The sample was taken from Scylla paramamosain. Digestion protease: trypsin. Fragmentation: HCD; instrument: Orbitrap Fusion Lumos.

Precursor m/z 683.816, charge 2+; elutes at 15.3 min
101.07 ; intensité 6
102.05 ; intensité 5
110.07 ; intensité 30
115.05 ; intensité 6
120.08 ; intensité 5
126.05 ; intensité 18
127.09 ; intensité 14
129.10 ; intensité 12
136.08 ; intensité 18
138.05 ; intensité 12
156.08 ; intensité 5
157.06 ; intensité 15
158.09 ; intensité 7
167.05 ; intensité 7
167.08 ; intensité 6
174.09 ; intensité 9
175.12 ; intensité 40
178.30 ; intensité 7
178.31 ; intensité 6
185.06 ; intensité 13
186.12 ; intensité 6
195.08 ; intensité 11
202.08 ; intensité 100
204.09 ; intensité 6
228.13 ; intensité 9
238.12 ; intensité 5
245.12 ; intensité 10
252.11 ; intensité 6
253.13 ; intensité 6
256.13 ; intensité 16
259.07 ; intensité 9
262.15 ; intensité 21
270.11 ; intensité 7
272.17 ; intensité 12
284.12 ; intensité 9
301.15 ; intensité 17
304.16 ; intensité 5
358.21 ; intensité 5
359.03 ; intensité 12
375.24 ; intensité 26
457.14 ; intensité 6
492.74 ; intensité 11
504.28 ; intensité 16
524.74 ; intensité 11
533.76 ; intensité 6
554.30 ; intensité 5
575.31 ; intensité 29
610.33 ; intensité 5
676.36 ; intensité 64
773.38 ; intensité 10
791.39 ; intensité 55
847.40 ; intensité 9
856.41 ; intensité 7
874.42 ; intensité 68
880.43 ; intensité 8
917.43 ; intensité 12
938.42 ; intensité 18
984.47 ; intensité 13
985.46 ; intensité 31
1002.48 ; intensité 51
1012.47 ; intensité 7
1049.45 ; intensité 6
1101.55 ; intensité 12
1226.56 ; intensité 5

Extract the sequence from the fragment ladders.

Precursor neutral mass is 1365.617 Da (m/z 683.816, charge state 2+).

y series (read from the C-terminus; start 19.018, water plus a proton):
y1 175.12: +156.10 = R
y2 262.15: +87.03 = S
y3 375.24: +113.09 = L/I
y4 504.28: +129.04 = E
y5 575.31: +71.03 = A
y6 676.36: +101.05 = T
y7 791.39: +115.03 = D
y8 938.42: +147.03 = M(+15.99)
Spacing between the final y ion and MH+: 428.20 = a stretch that the mass alone does not identify

Here is the b series, read from the N-terminus and starting from a proton (1.007):
b2 202.08: +201.07 = possibly N + S (order not shown)
b3 301.15: +99.07 = V

Joining the ladders at b 301.15 and y 938.42: 128.06 = Q

Result: (201.07 Da)VQM[Oxidation]DTAELSR, incomplete where a mass is shown. I and L are not distinguished.

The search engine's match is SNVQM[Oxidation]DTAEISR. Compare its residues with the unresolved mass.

Gap 201.07 -> SN (201.075)
The peptide's calculated mass is 1365.619 Da.

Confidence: secure, 99%
Matched peaks: b(2) (202.08); y(8)-CH4SO (874.42); y(6) (676.36); y(7) (791.39); y(9)-CH4SO (1002.48); y(1) (175.12); y(5) (575.31); y(3) (375.24); y(2) (262.15); y(8) (938.42); b(3) (301.15); y(4) (504.28); b(2)-NH3 (185.06); y(10)-CH4SO (1101.55); y(9)-H2O++ (524.74); y(7)-H2O (773.38); y(2)-NH3 (245.12); b(3)-NH3 (284.12); a(2) (174.09); int(VQ) (228.13); y(1)-NH3 (158.09); immonium Q (101.07); y(9)-NH3 (1049.45); immonium E (102.05); y(3)-NH3 (358.21)